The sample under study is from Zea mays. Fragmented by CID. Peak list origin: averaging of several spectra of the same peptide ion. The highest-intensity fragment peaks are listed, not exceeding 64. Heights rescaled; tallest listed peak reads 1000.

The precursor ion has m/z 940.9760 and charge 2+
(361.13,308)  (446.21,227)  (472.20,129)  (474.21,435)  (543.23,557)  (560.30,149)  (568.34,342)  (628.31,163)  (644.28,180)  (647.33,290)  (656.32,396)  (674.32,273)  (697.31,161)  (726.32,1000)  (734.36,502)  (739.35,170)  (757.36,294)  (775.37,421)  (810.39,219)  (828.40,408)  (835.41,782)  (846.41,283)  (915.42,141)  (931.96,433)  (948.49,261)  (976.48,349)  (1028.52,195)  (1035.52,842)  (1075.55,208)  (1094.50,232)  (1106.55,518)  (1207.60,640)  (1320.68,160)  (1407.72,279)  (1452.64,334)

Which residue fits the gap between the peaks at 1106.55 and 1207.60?
Observed 101.05, residue mass 101.05, matched to threonine (T).

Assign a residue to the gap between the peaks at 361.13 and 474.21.
The observed gap, 113.08, agrees with the residue mass of leucine or isoleucine (L/I), 113.08.

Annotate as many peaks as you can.
ion	m/z
y10+	1035.52
y8+	835.41
y12+	1207.60
b6-H2O+	543.23
y11+	1106.55
y7+	734.36
b5+	474.21
p-H2O++	931.96
b8+	775.37
b9-H2O+	828.40
b7-H2O+	656.32
b4+	361.13
b8-H2O+	757.36
y6+	647.33
b9+	846.41
y14+	1407.72
b7+	674.32
y9+	948.49
a5+	446.21
b11-H2O+	1028.52
y13+	1320.68
y5+	560.30
b10-H2O+	915.42

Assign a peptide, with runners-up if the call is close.
SSDALSLTASLTSSDGLQK, 0.99

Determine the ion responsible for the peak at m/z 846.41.
mz=846.41; ion=b9+; description=the first 9 residues (SSDALSLTA), charge 1+

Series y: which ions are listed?
y5, y6, y7, y8, y9, y10, y11, y12, y13 and y14.

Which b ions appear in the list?
b4, b5, b7, b8 and b9.